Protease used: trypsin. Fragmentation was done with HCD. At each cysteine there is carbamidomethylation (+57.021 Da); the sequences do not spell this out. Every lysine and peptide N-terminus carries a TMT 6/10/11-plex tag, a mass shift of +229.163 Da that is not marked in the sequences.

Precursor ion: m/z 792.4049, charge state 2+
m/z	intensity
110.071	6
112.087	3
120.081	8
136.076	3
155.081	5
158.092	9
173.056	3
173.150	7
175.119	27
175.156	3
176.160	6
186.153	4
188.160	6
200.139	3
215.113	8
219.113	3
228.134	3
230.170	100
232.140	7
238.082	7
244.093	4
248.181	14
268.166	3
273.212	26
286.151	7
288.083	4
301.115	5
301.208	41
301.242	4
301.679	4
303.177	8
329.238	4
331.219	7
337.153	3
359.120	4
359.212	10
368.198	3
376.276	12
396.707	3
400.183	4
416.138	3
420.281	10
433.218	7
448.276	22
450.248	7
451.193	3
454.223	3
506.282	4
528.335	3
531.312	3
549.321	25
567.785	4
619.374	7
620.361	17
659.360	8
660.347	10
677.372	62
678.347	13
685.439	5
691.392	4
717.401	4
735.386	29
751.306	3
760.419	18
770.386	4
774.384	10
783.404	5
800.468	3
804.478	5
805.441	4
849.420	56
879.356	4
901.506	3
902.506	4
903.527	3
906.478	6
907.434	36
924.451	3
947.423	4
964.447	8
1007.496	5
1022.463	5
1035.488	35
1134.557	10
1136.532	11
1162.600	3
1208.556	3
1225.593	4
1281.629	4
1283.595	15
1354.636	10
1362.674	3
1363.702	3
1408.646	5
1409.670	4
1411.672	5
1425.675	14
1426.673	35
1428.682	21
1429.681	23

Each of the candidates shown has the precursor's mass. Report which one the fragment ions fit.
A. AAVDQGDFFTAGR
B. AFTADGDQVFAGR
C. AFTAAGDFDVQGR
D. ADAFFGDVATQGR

Answer: B

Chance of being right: 99%
Peaks accounted for: 230.170 = intact tag, 677.372 = y6+, 849.420 = y8+, 301.208 = b1+, 907.434 = b7+, 1035.488 = b8+, 735.386 = b5+, 175.119 = y1+, 273.212 = a1+, 549.321 = b3+, 448.276 = b2+, 620.361 = b4+, 1283.595 = y12+, 1136.532 = y11+, 420.281 = a2+, 660.347 = y6-NH3+, 1134.557 = b9+, 158.092 = y1-NH3+, 215.113 = y2-NH3+, 964.447 = y9+, 303.177 = y3+, 120.081 = imm. F, 286.151 = y3-NH3+, 232.140 = y2+, 433.218 = y4-NH3+, 450.248 = y4+, 301.115 = internal-GDQ, 783.404 = prec-H2O++, 1007.496 = a8+, 288.083 = internal-DGD, 400.183 = internal-GDQV, 244.093 = internal-DQ, 947.423 = y9-NH3+, 1281.629 = b10+, 359.120 = internal-ADGD, 112.087 = imm. R-NH3, 396.707 = y7++, 200.139 = internal-QV-CO, 416.138 = internal-DGDQ, 228.134 = internal-QV, 219.113 = internal-FA, 173.056 = internal-DG, 531.312 = b3-H2O+